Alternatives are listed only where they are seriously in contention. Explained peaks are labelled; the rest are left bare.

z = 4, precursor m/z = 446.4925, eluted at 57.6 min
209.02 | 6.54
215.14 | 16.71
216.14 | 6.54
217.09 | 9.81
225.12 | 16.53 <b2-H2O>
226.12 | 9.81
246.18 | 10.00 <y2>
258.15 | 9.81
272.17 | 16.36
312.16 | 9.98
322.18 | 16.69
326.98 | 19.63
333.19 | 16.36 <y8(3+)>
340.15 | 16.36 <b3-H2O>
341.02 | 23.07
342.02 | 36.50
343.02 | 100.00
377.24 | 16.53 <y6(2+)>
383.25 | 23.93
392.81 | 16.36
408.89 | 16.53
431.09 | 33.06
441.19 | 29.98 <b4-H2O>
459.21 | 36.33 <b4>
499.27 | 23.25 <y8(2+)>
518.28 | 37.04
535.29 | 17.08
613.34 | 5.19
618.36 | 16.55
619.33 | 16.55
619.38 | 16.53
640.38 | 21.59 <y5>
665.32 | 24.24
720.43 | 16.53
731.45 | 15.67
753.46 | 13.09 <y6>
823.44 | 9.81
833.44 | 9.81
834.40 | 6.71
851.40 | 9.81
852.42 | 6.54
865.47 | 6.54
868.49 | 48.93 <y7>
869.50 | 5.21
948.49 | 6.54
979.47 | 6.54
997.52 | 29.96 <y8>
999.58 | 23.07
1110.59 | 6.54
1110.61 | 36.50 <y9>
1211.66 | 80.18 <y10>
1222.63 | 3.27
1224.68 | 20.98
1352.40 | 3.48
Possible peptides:
- ELDTLTLEDIKEHVK [confident, 99%]
Modified residues: none
Molecular formula: C78H131N19O28
Theoretical neutral mass: 1781.9411 Da
Precursor error: -0.1 ppm
Intensity explained: 37%
Bonds covered: 8 of 14
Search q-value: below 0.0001
Precursor neutral mass: 1781.941 Da
Order not fixed by the main ion series: E1-T4, K11-H13, V14-K15

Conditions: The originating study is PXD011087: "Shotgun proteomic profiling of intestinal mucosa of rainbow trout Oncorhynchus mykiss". The sample under study is from Oncorhynchus mykiss. Recorded for this sample: material: posterior intestinal mucosa; treatment: Yersinia ruckeri biotype 1 (CSF007-82) bath exposure; time: 3 days post exposure; extract: FASP tryptic digest. Enzymatic digestion was performed using trypsin. Source instrument: TripleTOF 5600.